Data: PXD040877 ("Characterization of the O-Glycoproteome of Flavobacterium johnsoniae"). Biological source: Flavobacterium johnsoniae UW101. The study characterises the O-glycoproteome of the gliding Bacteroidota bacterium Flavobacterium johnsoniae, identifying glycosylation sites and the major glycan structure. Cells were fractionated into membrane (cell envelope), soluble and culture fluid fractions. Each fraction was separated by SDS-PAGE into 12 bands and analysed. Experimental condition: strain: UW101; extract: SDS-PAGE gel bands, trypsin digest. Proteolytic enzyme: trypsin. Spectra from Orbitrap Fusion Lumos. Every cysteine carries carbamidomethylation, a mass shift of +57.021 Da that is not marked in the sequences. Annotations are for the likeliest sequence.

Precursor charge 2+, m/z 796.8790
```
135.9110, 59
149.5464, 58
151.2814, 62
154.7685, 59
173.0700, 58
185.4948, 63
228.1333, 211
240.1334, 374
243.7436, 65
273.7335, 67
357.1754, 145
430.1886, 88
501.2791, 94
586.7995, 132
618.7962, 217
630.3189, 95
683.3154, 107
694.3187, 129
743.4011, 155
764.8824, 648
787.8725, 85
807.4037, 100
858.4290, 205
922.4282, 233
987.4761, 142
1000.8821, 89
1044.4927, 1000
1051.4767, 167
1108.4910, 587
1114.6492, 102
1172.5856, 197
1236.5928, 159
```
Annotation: 228.1333 [b3], 357.1754 [b4], 501.2791 [y5-CH4SO], 586.7995 [y11-CH4SO++], 618.7962 [y11++], 630.3189 [y6-CH4SO], 683.3154 [y12++], 694.3187 [y6], 743.4011 [y7-CH4SO], 764.8824 [p-CH4SO++], 787.8725 [p-H2O++], 807.4037 [y7], 858.4290 [y8-CH4SO], 922.4282 [y8], 987.4761 [y9-CH4SO], 1044.4927 [y10-CH4SO], 1051.4767 [y9], 1108.4910 [y10], 1172.5856 [y11-CH4SO], 1236.5928 [y11]
Match: GGIEKGEDIEATAM[+15.9949]R
Match confidence: 0.99
Other candidates: none
Calculated monoisotopic mass: 1591.7512 Da
Matched intensity: 81%
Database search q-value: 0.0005
From protein: NUDIX hydrolase (Fjoh_2605, A5FGN9)
Position in protein: 97-111
Protein's organism: Flavobacterium johnsoniae
Neutral mass: 1591.743 Da